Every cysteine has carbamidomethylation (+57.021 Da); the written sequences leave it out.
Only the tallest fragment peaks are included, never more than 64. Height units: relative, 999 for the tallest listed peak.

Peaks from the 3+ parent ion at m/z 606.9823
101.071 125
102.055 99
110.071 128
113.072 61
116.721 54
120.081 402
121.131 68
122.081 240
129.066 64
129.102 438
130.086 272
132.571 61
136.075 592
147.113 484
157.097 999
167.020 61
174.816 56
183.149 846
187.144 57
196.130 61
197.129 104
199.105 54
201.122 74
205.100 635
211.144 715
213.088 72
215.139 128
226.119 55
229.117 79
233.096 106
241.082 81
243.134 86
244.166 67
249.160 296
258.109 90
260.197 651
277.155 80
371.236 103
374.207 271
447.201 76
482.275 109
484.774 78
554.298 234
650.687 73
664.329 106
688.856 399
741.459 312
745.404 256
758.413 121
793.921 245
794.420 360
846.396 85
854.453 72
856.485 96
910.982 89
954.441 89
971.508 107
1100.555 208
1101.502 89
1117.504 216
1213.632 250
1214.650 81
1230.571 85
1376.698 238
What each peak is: 147.113 = y1, 260.197 = y2, 741.459 = y6, 371.236 = y6^2, 856.485 = y7, 971.508 = y8, 1100.555 = y9, 1213.632 = y10, 1376.698 = y11, 688.856 = y11^2, 745.404 = y12^2, 793.921 = y13^2, 233.096 = b2, 129.102 = y1-H2O, 130.086 = y1-NH3, 205.100 = a2, 374.207 = internal PLY, 102.055 = immonium E, 136.075 = immonium Y, 794.420 = y13^2 M+1
Peptide matches:
  TMPLYLEDDIRPDIK	0.99
PTMs: none; Elemental formula: C81H131N19O26S; Calculated mass: 1817.9233 Da; Mass error: +1.0 ppm; Matched intensity: 47%; Source protein: Stearoyl-CoA desaturase (SCD, O00767); Species: Homo sapiens; Precursor neutral mass: 1817.925 Da; Residues the ladder does not order: T1-M2, I10-D13

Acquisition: Taxon: Homo sapiens. Sample details: method: Q Exactive, LC-MS/MS. Frag. method: HCD.